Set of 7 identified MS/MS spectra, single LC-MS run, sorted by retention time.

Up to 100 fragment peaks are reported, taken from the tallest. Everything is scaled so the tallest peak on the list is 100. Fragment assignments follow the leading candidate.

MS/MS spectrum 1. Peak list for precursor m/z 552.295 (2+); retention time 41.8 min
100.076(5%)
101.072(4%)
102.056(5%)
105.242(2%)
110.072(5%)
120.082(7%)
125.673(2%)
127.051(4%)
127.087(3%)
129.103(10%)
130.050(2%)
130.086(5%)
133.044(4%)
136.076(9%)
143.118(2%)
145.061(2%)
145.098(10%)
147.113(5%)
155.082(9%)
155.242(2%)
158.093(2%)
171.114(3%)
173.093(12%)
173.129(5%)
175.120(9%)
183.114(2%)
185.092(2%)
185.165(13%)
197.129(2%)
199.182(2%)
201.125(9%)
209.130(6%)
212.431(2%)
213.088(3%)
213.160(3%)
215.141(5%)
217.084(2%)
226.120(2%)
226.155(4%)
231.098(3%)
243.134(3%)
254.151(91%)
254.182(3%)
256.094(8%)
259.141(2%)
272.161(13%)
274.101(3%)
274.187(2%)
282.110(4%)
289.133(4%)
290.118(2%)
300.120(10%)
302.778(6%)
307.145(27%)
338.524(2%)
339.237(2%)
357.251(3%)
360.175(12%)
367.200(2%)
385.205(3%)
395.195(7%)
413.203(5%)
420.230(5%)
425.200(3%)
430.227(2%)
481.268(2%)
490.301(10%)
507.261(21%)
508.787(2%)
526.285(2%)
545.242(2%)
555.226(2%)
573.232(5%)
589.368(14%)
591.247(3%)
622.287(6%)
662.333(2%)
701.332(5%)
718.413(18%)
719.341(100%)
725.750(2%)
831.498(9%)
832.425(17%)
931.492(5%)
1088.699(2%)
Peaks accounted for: 147.113 y1, 307.145 y2, 420.230 y3, 507.261 y4, 622.287 y5, 719.341 y6, 360.175 y6^2, 832.425 y7, 931.492 y8, 173.093 b2, 272.161 b3, 129.103 y1-18, 130.086 y1-17, 289.133 y2-18, 290.118 y2-17, 701.332 y6-18, 155.082 b2-18, 254.151 b3-18, 145.098 a2, 173.129 TV-28 internal, 183.114 TV-18 internal, 185.092 PD-28 internal, 185.165 VI-28 internal, 201.125 TV internal, 213.088 PD internal, 213.160 VI internal, 282.110 PDS-18 internal, 300.120 PDS internal, 413.203 IPDS internal, 573.232 PDSLC[Carbamidomethyl] internal, 133.044 Imm-C(cam)
Sequences that fit: {"ATVIPDSLC[Carbamidomethyl]K": "confident, 99%"}
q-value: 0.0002

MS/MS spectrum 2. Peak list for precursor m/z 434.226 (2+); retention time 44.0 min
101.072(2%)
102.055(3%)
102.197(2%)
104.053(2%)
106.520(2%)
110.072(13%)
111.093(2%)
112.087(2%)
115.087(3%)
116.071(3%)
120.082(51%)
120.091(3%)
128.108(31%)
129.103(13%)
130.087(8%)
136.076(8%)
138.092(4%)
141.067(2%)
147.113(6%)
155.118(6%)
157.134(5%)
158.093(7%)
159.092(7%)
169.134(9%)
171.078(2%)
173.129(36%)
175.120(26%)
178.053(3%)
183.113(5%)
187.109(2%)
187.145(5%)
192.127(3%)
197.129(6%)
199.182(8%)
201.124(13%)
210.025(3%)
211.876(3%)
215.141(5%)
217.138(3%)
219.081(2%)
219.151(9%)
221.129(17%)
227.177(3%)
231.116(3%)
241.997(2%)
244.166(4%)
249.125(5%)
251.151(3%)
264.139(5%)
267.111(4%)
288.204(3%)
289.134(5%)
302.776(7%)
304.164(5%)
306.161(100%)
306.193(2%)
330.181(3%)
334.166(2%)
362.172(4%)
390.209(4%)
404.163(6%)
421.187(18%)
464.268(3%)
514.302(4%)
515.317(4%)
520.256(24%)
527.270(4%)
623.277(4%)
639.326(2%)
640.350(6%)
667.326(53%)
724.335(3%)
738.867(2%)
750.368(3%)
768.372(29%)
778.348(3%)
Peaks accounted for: 175.120 y1, 306.161 y2, 421.187 y3, 520.256 y4, 667.326 y5, 334.166 y5^2, 768.372 y6, 201.124 b2, 158.093 y1-17, 289.134 y2-17, 404.163 y3-17, 750.368 y6-18, 183.113 b2-18, 330.181 b3-18, 173.129 a2, 221.129 TF-28 internal, 231.116 TF-18 internal, 249.125 TF internal, 362.172 FVD internal, 104.053 Imm-M, 112.087 Imm-R-17, 120.082 Imm-F
Sequences that fit: {"VTFVDMR": "confident, 99%"}
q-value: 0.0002

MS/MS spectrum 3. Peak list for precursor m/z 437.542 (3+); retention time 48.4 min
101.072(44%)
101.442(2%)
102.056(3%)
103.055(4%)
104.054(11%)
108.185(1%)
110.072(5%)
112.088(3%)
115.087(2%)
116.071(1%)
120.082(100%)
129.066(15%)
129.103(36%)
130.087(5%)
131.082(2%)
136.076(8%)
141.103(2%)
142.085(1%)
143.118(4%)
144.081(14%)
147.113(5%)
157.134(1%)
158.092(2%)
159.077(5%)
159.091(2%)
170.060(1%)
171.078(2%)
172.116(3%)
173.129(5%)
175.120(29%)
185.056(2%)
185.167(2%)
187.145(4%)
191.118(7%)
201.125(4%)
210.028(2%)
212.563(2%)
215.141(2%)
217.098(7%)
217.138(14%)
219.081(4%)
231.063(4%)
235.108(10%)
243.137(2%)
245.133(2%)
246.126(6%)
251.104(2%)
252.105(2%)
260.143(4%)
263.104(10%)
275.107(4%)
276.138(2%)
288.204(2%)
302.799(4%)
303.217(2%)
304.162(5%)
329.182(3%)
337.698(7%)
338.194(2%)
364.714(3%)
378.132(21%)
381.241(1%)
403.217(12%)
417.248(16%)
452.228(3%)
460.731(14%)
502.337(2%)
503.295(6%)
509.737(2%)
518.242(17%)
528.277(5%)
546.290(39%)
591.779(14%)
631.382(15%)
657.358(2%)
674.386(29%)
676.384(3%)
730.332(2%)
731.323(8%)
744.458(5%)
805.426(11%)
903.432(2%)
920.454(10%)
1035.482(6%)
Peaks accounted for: 175.120 y1, 304.162 y2, 417.248 y3, 546.290 y4, 674.386 y5, 337.698 y5^2, 805.426 y6, 403.217 y6^2, 920.454 y7, 460.731 y7^2, 1035.482 y8, 518.242 y8^2, 591.779 y9^2, 129.066 b2, 276.138 b3, 158.092 y1-17, 528.277 y4-18, 657.358 y5-17, 329.182 y5-17^2, 903.432 y7-17, 101.072 a2, 215.141 EL-28 internal, 231.063 DD internal, 235.108 FD-28 internal, 243.137 EL internal, 260.143 MK internal, 263.104 FD internal, 378.132 FDD internal, 102.056 Imm-E, 104.054 Imm-M, 112.088 Imm-R-17, 120.082 Imm-F
Sequences that fit: {"GAFDDMKELER": "confident, 99%"}
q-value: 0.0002

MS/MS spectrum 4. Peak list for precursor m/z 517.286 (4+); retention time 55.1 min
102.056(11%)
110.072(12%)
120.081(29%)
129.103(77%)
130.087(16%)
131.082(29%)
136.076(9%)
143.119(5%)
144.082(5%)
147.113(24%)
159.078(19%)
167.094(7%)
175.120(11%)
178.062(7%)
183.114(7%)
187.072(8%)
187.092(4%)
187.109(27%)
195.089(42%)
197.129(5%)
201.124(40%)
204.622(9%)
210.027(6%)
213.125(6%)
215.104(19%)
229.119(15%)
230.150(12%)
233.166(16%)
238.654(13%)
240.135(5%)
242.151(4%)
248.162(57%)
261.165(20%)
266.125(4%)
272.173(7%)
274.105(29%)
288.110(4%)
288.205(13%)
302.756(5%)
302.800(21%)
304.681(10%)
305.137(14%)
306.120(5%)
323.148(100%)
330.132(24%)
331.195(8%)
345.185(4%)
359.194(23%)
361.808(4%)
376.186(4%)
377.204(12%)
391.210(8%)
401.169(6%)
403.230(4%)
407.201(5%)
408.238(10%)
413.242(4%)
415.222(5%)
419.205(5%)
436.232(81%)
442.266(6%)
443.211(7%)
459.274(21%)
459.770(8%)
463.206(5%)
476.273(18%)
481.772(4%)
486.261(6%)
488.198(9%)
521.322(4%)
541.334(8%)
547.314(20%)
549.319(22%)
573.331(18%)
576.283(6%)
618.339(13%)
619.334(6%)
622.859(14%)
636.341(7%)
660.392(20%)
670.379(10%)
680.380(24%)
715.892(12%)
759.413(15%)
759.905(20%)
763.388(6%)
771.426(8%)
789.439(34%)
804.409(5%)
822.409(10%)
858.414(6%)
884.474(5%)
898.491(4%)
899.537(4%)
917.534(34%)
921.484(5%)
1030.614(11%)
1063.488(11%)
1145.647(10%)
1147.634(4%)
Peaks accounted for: 147.113 y1, 248.162 y2, 377.204 y3, 476.273 y4, 547.314 y5, 660.392 y6, 789.439 y7, 917.534 y8, 459.274 y8^2, 1030.614 y9, 1145.647 y10, 573.331 y10^2, 622.859 y11^2, 680.380 y12^2, 715.892 y13^2, 759.413 y14^2, 670.379 y18^3, 195.089 b2, 323.148 b3, 436.232 b4, 549.319 b5, 636.341 b6, 822.409 b8, 921.484 b9, 129.103 y1-18, 130.087 y1-17, 230.150 y2-18, 359.194 y3-18, 771.426 y7-18, 899.537 y8-18, 305.137 b3-18, 306.120 b3-17, 419.205 b4-17, 618.339 b6-18, 345.185 b7-18^2, 804.409 b8-18, 167.094 a2, 408.238 a4, 521.322 a5, 131.082 SA-28 internal, 159.078 SA internal, 183.114 LS-18 internal, 187.072 AD internal, 187.109 DV-28 internal, 201.124 LS internal, 215.104 DV internal, 229.119 DI internal, 242.151 QL internal, 266.125 HQ internal, 274.105 SAD internal, 330.132 DVD internal, 401.169 ADVD internal, 413.242 ELAV internal, 442.266 QLLS internal, 486.261 DIKE internal, 102.056 Imm-E, 110.072 Imm-H
Sequences that fit: {"GHQLLSADVDIKELAVETK": "confident, 99%"}
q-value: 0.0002

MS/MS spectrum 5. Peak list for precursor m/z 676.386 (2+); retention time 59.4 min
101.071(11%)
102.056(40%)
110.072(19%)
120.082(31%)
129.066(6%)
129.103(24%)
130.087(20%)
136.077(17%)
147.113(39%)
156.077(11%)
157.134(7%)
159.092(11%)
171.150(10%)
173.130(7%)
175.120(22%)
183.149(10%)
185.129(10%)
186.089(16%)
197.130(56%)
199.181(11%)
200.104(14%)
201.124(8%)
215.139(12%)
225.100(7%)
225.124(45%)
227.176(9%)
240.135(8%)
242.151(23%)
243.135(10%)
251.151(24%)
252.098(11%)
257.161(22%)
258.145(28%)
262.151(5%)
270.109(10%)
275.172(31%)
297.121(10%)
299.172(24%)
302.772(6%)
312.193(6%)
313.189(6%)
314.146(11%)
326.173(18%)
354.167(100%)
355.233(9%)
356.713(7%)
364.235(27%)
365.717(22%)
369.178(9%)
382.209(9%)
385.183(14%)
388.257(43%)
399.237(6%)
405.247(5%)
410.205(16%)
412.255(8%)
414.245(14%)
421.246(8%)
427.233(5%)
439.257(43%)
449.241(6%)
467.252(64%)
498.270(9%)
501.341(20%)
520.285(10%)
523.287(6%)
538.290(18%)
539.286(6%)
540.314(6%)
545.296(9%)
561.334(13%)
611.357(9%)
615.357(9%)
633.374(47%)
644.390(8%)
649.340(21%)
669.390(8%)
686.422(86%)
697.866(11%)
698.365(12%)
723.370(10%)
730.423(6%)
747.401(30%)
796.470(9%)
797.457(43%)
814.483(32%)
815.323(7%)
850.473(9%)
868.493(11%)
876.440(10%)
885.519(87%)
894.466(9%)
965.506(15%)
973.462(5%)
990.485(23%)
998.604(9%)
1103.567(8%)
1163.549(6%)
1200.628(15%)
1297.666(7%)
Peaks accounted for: 147.113 y1, 275.172 y2, 388.257 y3, 501.341 y4, 686.422 y6, 814.483 y7, 885.519 y8, 998.604 y9, 225.124 b2, 354.167 b3, 467.252 b4, 538.290 b5, 723.370 b7, 129.103 y1-18, 130.087 y1-17, 257.161 y2-18, 258.145 y2-17, 669.390 y6-17, 797.457 y7-17, 868.493 y8-17, 449.241 b4-18, 197.130 a2, 326.173 a3, 439.257 a4, 157.134 IA-28 internal, 185.129 IA internal, 186.089 QG internal, 199.181 IL-28 internal, 200.104 AQ internal, 215.139 LE-28 internal, 227.176 IL internal, 242.151 QI internal, 243.135 LE internal, 299.172 GQI internal, 313.189 IAQ internal, 314.146 QGQ internal, 355.233 QIL internal, 385.183 AQGQ internal, 412.255 GQIL internal, 427.233 QGQI internal, 101.071 Imm-Q, 102.056 Imm-E
Sequences that fit: {"[Gln->pyro-Glu]-QLEIAQGQILQK": "confident, 99%"}
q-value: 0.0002
Likely interfering peptide: LHLPTAPPPLNEGESLVSR (3+, m/z 676.37): 175.120 y1, 251.151 b2, 262.151 y2, 364.235 b3, 561.334 y5, 633.374 b6, 730.423 b7, 747.401 y7, 876.440 y8, 990.485 y9, 1103.567 y10, 1200.628 y11

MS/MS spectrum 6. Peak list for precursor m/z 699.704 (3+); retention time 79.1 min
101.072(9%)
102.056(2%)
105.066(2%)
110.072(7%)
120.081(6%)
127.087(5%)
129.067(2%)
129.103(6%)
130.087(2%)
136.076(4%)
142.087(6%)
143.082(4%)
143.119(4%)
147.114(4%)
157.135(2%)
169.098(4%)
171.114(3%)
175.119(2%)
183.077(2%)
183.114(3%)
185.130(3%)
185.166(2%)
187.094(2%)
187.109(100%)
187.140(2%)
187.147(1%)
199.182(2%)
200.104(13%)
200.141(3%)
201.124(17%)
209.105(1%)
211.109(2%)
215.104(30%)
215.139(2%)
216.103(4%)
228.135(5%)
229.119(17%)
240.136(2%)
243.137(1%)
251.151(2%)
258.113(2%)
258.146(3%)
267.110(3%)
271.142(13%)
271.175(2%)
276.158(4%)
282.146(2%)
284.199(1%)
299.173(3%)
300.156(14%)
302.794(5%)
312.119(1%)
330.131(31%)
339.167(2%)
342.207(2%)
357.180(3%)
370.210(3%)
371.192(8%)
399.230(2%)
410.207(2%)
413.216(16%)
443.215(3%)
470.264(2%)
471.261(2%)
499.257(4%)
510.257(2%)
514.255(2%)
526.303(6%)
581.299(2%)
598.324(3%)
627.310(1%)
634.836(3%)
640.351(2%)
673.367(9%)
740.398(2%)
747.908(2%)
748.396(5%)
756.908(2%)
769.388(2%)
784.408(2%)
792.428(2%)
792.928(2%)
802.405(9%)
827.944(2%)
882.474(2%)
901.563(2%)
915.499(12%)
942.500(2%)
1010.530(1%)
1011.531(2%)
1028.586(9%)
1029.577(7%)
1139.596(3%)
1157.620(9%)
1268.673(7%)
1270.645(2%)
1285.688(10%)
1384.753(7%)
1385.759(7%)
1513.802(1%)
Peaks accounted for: 147.114 y1, 276.158 y2, 413.216 y3, 526.303 y4, 673.367 y5, 802.405 y6, 915.499 y7, 1028.586 y8, 1157.620 y9, 1285.688 y10, 1384.753 y11, 756.908 y12^2, 792.428 y13^2, 827.944 y14^2, 215.104 b2, 330.131 b3, 443.215 b4, 514.255 b5, 129.103 y1-18, 130.087 y1-17, 258.146 y2-18, 784.408 y6-18, 1268.673 y10-17, 634.836 y10-17^2, 747.908 y12-18^2, 748.396 y12-17^2, 312.119 b3-18, 187.109 a2, 143.082 AA internal, 157.135 LA-28 internal, 185.130 LA internal, 200.104 AQ internal, 200.141 QV-28 internal, 201.124 DL-28 internal, 215.139 EL-28 internal, 228.135 QV internal, 229.119 DL internal, 243.137 EL internal, 251.151 LH internal, 267.110 HE internal, 271.142 AAQ internal, 299.173 AQV internal, 300.156 DLA internal, 339.167 VQE-18 internal, 357.180 VQE internal, 370.210 AAQV internal, 371.192 QEL internal, 470.264 VQEL internal, 101.072 Imm-Q, 102.056 Imm-E, 110.072 Imm-H, 120.081 Imm-F, 792.928 y13^2 iso1, 1385.759 y11 iso1
Sequences that fit: {"DVDLAAQVQELLEFLHEK": "confident, 99%"}
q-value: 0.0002 | Organism: Rattus norvegicus

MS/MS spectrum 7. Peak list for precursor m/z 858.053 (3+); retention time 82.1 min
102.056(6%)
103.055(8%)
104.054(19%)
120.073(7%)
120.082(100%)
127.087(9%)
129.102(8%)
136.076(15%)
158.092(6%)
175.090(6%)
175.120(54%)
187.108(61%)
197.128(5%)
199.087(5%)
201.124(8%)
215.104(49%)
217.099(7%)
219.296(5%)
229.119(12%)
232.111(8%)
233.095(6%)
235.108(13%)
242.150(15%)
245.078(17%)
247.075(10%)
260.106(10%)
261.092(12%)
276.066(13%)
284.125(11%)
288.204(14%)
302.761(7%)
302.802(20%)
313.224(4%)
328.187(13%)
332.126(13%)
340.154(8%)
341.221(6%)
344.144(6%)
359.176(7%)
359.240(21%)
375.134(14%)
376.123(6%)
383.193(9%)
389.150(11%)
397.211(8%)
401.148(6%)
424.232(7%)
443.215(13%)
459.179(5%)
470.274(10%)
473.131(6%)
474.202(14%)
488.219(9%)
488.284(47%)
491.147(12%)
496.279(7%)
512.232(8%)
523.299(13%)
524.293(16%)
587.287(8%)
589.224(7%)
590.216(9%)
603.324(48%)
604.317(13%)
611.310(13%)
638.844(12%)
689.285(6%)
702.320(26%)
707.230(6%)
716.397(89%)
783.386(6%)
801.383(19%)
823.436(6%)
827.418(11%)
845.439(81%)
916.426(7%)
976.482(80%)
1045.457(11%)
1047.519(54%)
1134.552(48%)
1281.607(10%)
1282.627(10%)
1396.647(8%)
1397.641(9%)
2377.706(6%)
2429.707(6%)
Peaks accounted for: 175.120 y1, 288.204 y2, 359.240 y3, 488.284 y4, 716.397 y6, 845.439 y7, 976.482 y8, 1047.519 y9, 1134.552 y10, 1396.647 y12, 215.104 b2, 328.187 b3, 443.215 b4, 702.320 b6, 801.383 b7, 1045.457 b9, 158.092 y1-17, 470.274 y4-18, 187.108 a2, 201.124 LD-28 internal, 217.099 FS-18 internal, 229.119 LD internal, 232.111 C[Carbamidomethyl]V-28 internal, 233.095 EM-28 internal, 235.108 FS internal, 245.078 DE internal, 247.075 MD internal, 260.106 C[Carbamidomethyl]V internal, 261.092 EM internal, 276.066 DC[Carbamidomethyl] internal, 332.126 AME internal, 344.144 VDE internal, 359.176 C[Carbamidomethyl]VV internal, 375.134 DC[Carbamidomethyl]V internal, 389.150 LDC[Carbamidomethyl] internal, 474.202 DC[Carbamidomethyl]VV internal, 488.219 VLDC[Carbamidomethyl] internal, 491.147 DEMD internal, 102.056 Imm-E, 104.054 Imm-M, 120.082 Imm-F, 1397.641 y12 iso1
Sequences that fit: {"DVLDC[Carbamidomethyl]VVDEMDFSAMELDEALR": "confident, 99%"}
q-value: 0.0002

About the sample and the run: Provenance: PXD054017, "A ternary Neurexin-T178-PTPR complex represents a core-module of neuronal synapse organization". The study's record names Mus musculus and Rattus norvegicus. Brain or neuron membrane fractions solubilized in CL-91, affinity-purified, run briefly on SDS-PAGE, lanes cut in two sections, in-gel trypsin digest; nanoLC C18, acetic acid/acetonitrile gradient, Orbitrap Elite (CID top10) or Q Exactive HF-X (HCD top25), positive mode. The proteins had been digested by trypsin. For these spectra the fragmentation method was HCD.